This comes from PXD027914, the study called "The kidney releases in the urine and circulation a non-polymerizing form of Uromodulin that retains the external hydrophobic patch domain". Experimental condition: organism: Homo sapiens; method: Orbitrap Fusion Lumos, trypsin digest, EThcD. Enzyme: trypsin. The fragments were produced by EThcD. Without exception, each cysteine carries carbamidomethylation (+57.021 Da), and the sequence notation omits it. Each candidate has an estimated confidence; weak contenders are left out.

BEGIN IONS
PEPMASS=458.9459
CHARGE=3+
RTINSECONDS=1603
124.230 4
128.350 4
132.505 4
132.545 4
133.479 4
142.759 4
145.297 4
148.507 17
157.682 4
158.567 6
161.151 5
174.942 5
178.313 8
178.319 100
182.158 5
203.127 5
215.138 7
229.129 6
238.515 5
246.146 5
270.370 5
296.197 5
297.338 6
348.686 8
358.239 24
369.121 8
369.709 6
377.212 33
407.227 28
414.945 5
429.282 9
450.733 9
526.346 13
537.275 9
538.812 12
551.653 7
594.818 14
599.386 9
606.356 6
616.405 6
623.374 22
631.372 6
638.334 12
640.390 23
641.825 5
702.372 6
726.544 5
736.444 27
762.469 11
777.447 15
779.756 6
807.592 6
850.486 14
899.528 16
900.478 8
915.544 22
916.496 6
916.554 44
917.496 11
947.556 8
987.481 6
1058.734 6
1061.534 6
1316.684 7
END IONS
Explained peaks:
m/z 736.444: c7
m/z 640.390: z6
m/z 623.374: c12²⁺
m/z 777.447: z7
m/z 850.486: c8
m/z 526.346: z5
m/z 429.282: c4
m/z 599.386: c6
m/z 947.556: z9
m/z 631.372: y12²⁺
Possible peptides:
#1 IGIQGIHNGPLKK (prob. 99%)
PTMs: none
Chemical formula: C62H107N19O16
Calculated mass: 1373.8143 Da
Mass error: +1.1 ppm
Explained intensity: 20%
Bonds covered: 6 of 12
Neutral mass: 1373.816 Da
Residues the ladder does not order: G2-Q4, G5-I6, G9-K12